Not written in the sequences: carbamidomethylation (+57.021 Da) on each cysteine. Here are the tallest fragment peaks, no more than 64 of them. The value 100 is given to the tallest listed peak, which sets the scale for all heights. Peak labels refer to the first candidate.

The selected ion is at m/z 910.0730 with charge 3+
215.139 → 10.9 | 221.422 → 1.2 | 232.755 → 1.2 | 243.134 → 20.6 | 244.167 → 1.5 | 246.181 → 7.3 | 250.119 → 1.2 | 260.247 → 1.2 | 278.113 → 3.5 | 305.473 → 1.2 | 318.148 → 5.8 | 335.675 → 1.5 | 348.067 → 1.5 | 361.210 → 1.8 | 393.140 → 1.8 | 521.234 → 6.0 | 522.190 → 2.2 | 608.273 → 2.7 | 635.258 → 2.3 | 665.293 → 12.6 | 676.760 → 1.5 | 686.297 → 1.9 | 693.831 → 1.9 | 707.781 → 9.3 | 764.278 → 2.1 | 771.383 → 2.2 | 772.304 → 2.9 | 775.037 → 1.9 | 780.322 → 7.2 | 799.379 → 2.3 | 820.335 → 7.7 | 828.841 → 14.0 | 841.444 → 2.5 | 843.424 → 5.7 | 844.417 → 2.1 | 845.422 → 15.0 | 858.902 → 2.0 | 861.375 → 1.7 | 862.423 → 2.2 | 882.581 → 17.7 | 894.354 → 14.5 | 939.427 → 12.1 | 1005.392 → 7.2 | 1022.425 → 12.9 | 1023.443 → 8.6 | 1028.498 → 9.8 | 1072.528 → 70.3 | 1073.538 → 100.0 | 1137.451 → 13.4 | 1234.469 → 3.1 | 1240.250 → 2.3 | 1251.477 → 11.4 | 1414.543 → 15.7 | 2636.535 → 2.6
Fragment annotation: 246.18 = y2 +VK, 361.21 = y3 +D, 521.23 = y4 +C, 608.27 = y5 +S, 665.29 = y6 +G, 780.32 = y7 +D, 894.35 = y8 +N, 1022.43 = y9 +Q, 1137.45 = y10 +D, 1251.48 = y11 +N, 1414.54 = y12 +Y, 707.78 = y12^2, 772.30 = y13^2 +E, 828.84 = y14^2 +I, 1072.53 = b10, 1005.39 = y9-NH3, 1234.47 = y11-NH3, 820.34 = y14-NH3^2, 1023.44 = b18-H2O^2, 215.14 = int(IE-CO), 243.13 = int(IE), 250.12 = int(YN-CO), 278.11 = int(YN), 393.14 = int(YND)
Sequence: [+43.0058]-FAIEGPSQAKIEYNDQNDGSCDVK
Match confidence: fairly high
Modified residues: carbamylation on the N-terminus | Theoretical neutral mass: 2727.2082 Da | Bonds covered: 13 of 23 | Protein match: Filamin-B (FLNB, O75369) | Position in protein: 584-607 | Species: Homo sapiens | Measured neutral mass: 2727.197 Da | Residues the ladder does not order: F1-K10, V23-K24

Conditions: Sample organism: Homo sapiens. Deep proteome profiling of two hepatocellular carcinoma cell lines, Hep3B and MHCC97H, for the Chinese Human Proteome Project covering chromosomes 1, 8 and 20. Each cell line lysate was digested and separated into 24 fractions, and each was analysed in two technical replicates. Recorded for this sample: run type: fraction series; strain: MHCC97H; material: cells; health: hepatocellular carcinoma; method: Q Exactive, data-dependent LC-MS/MS; fraction: fraction 13. Frag. method: HCD.